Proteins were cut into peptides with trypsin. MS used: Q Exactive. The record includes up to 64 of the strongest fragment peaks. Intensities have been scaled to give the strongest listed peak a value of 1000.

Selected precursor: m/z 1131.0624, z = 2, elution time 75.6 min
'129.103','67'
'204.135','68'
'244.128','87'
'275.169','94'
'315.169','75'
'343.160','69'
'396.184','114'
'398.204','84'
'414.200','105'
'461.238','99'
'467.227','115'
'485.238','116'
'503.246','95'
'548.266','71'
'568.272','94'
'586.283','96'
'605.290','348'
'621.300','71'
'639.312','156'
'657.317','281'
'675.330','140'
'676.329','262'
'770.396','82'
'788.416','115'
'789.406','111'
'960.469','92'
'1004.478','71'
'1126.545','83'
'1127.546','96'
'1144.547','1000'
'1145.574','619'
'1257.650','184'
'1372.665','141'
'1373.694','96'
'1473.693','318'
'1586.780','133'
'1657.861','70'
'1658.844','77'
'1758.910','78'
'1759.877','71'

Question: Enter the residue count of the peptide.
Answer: Peptide length = 25 residues.

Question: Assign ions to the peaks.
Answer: {"y2": 204.135, "y3": 275.169, "y5": 461.238, "y6": 548.266, "y7": 605.290, "y8": 676.329, "y9": 789.406, "y11": 960.469, "y13": 1144.547, "y14": 1257.650, "y15": 1372.665, "y16": 1473.693, "y17": 1586.780, "y18": 1657.861, "y19": 1758.910, "b3": 244.128, "b6": 503.246, "b8": 675.330, "b9": 788.416, "b11": 1004.478, "y1-H2O": 129.103, "y13-H2O": 1126.545, "y13-NH3": 1127.546, "b5-H2O": 414.200, "b6-H2O": 485.238, "b7-H2O": 586.283, "b8-H2O": 657.317, "b9-H2O": 770.396}

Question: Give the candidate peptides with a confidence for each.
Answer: SGVSTATAITDIPSGNLAGSGEAGK (prob. 99%)

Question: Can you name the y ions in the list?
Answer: y2, y3, y5, y6, y7, y8, y9, y11, y13, y14, y15, y16, y17, y18 and y19.